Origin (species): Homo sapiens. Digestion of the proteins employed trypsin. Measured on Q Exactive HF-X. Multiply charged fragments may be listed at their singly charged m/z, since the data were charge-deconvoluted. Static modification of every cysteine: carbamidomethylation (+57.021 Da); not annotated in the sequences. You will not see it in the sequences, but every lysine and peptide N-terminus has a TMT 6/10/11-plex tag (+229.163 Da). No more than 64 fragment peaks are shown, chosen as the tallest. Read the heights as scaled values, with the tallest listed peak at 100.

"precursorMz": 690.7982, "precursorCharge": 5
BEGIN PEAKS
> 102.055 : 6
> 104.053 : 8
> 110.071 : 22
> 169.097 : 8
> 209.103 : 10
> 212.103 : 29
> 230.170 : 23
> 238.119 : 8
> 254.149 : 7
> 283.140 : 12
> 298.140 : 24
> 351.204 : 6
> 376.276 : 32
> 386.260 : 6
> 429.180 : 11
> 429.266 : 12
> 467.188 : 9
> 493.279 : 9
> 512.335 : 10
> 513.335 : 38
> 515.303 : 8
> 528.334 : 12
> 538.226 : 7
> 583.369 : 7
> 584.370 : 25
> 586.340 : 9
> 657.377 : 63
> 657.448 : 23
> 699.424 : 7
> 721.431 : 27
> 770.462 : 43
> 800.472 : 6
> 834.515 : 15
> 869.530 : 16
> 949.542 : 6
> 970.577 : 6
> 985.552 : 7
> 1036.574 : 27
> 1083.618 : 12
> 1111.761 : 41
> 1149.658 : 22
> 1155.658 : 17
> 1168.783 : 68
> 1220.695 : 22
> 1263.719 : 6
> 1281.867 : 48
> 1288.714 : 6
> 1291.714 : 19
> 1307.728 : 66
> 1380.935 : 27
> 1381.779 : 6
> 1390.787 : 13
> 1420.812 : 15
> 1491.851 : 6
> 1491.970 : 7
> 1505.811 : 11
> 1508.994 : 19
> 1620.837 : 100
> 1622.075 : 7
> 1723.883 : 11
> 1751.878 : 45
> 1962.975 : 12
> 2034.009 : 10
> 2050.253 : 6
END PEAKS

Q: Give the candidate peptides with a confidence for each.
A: AQVEIVTDGEEPAEMIQVLGPKPALK
ID confidence: very strong

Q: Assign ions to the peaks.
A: immonium E (102.055); immonium M (104.053); tag ion (230.170); internal-EPA (298.140); y1 (376.276); internal-PAEM (429.180); b2 (429.266); b3 (528.334); b4 (657.377); y4 (657.448); b5 (770.462); b6 (869.530); b7 (970.577); y6 (1111.761); y7 (1168.783); y8 (1281.867); y9 (1380.935); y10-NH3 (1491.970); y10 (1508.994); y11 (1622.075); y15 (2050.253)

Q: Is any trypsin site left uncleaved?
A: It has none.

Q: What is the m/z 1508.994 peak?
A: m/z 1508.994 is y10: the last 10 residues (QVLGPKPALK), charge 1+.

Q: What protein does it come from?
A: Macrophage-capping protein (CAPG, P40121), residues 206 to 231.